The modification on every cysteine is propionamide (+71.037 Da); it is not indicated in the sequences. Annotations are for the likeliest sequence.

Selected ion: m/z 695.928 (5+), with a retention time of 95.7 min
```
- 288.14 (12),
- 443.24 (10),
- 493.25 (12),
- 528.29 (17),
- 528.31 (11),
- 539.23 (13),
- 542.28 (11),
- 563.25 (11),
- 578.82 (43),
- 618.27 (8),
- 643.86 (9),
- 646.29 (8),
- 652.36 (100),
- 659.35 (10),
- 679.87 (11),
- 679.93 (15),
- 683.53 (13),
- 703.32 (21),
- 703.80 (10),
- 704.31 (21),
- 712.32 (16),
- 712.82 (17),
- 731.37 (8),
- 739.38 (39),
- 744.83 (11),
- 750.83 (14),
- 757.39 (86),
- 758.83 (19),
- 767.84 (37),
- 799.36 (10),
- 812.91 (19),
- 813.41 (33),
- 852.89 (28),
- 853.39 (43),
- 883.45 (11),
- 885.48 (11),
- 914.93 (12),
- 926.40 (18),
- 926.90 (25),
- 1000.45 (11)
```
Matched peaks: y6 = 757.39, y7 +K = 885.48, y7 2+ = 443.24, y9 2+ +GL = 528.29, y10 2+ +T = 578.82, y11 2+ +F = 652.36, y12 2+ +C = 739.38, y12 3+ = 493.25, y13 2+ +F = 812.91, y13 3+ = 542.28, y15 2+ +GM[Oxidation] = 914.93, b9 2+ = 539.23, b11 2+ +IT = 646.29, b12 2+ +D = 703.80, b13 2+ +Q = 767.84, b15 2+ +IG = 852.89, b16 2+ +M[Oxidation] = 926.40, b13-H2O 2+ = 758.83, y13 2+ iso1 = 813.41, b15 2+ iso1 = 853.39, b16 2+ iso1 = 926.90
Best match: EGSTHNWQHITDQIGM[Oxidation]FCFTGLKPEQVER (confidence 0.90)
Modifications: oxidation on M16
Chemical formula: C151H227N43O48S2
Explained intensity: 71%
Backbone bonds with an ion: 13 of 28
From protein: Aspartate aminotransferase, mitochondrial (GOT2, P00505)
Residues the ladder does not order: E1-H9, I10-T11, G21-L22, P24-R29

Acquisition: The specimen is from Homo sapiens. Recorded for this sample: material: cerebral cortex; clinical group: chronic traumatic encephalopathy; extract: sarkosyl-insoluble fraction. Cleavage enzyme: trypsin. The spectra were recorded on timsTOF Pro.